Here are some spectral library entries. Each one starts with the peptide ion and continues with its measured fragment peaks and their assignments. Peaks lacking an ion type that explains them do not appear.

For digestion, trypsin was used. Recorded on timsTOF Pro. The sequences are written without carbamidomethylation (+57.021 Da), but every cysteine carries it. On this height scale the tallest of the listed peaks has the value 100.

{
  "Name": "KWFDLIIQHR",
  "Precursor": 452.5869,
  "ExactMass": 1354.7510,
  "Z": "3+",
  "msms": [[553.321, 100, "y4"], [440.240, 77, "y3"], [690.369, 31, "b5"], [312.176, 30, "y2"], [536.294, 24, "y4-NH3"], [662.370, 23, "a5"], [379.208, 19, "int. IQH"], [423.207, 17, "y3-NH3"], [295.149, 16, "y2-NH3"], [560.252, 14, "b4-NH3"], [894.505, 12, "y7"], [298.154, 10, "b2-NH3"], [462.252, 10, "b3"], [605.819, 10, "y9-NH3++"], [649.370, 9, "y5-NH3"], [577.268, 8, "b4"], [779.501, 7, "y6"]]
}
Confidence: 99%

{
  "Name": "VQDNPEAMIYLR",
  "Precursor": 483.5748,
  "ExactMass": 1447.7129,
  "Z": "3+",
  "msms": [[564.355, 100, "y4"], [451.266, 98, "y3"], [695.391, 93, "y5"], [766.425, 85, "y6"], [457.204, 43, "b4"], [554.253, 26, "b5"], [343.160, 25, "b3"], [434.236, 24, "y3-NH3"], [412.185, 19, "int. NPEA"], [298.140, 11, "int. PEA"], [244.094, 11, "int. QD"], [683.288, 11, "b6"], [429.178, 10, "int. PEAM"], [877.466, 9, "y7-H2O"], [537.225, 7, "b5-NH3"], [358.135, 7, "int. QDN"], [895.488, 6, "y7"], [992.516, 6, "y8"], [271.176, 5, "y2-NH3"], [227.104, 5, "int. PE"], [487.763, 5, "y8-H2O++"]]
}
Confidence: 99%

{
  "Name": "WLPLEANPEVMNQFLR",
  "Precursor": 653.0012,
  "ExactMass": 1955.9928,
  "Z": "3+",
  "msms": [[808.410, 100, "y6"], [1133.578, 61, "y9"], [525.267, 56, "int. PLEAN"], [677.368, 48, "y5"], [824.423, 41, "b7"], [907.484, 40, "y7"], [563.326, 25, "y4"], [326.171, 18, "int. PEV"], [639.346, 16, "b5"], [660.335, 14, "y5-NH3"], [272.176, 14, "a2"], [829.919, 13, "y14++ M+1"], [829.423, 11, "y14++"], [510.304, 10, "b4"], [300.172, 10, "b2"], [890.449, 9, "y7-NH3"], [622.317, 8, "int. PLEANP"], [397.221, 7, "b3"], [615.793, 7, "y10-NH3++"]]
}
Confidence: 99%

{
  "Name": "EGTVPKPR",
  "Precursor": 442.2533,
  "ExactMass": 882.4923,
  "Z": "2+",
  "msms": [[497.319, 100, "y4"], [288.120, 32, "b3"], [480.290, 11, "y4-NH3"], [249.168, 7, "y4++"], [697.430, 6, "y6"], [596.382, 5, "y5"], [201.125, 4, "int. TV"], [255.148, 4, "y2-NH3"], [400.267, 3, "y3"], [433.253, 3, "prec-H2O++"], [679.431, 2, "y6-H2O"]]
}
Confidence: 85%